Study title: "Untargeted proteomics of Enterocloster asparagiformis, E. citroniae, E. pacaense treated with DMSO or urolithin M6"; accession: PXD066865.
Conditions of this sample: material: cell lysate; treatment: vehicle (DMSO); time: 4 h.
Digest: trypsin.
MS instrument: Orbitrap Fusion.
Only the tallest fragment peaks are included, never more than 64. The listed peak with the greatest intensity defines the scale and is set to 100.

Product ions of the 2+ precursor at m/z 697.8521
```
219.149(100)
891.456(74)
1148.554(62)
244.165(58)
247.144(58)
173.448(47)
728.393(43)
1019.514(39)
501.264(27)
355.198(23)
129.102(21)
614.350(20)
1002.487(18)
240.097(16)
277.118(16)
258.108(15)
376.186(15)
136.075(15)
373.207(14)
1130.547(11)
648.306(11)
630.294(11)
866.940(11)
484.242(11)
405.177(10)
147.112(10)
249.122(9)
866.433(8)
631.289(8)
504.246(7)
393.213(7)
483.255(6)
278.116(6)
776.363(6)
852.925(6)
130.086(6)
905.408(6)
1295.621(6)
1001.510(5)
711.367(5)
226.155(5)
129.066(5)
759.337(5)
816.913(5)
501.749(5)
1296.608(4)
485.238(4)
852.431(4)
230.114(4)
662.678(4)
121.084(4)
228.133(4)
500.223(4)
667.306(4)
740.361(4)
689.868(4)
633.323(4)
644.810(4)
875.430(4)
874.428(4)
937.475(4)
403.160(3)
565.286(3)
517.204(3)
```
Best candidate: VFEQYNLQEPK
Conf.: 0.99
PTMs: none | Theoretical neutral mass: 1393.6878 Da | Intensity explained: 80% | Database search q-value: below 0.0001 | Protein's organism: [Clostridium] asparagiforme | Order not fixed by the main ion series: none
Fragment annotation:
m/z 147.112: y1
m/z 244.165: y2
m/z 373.207: y3
m/z 501.264: y4
m/z 614.350: y5
m/z 728.393: y6
m/z 891.456: y7
m/z 1019.514: y8
m/z 1148.554: y9
m/z 1295.621: y10
m/z 247.144: b2
m/z 376.186: b3
m/z 504.246: b4
m/z 667.306: b5
m/z 129.102: y1-H2O
m/z 130.086: y1-NH3
m/z 226.155: y2-H2O
m/z 355.198: y3-H2O
m/z 483.255: y4-H2O
m/z 484.242: y4-NH3
m/z 711.367: y6-NH3
m/z 874.428: y7-NH3
m/z 1001.510: y8-H2O
m/z 1002.487: y8-NH3
m/z 501.749: y8-NH3++
m/z 1130.547: y9-H2O
m/z 219.149: a2
m/z 228.133: NL internal
m/z 230.114: EQ-CO internal
m/z 240.097: EQ-H2O internal
m/z 249.122: FE-CO internal
m/z 258.108: EQ internal
m/z 277.118: FE internal
m/z 405.177: FEQ internal
m/z 485.238: NLQE internal
m/z 136.075: imm Y
m/z 875.430: y7-NH3 iso1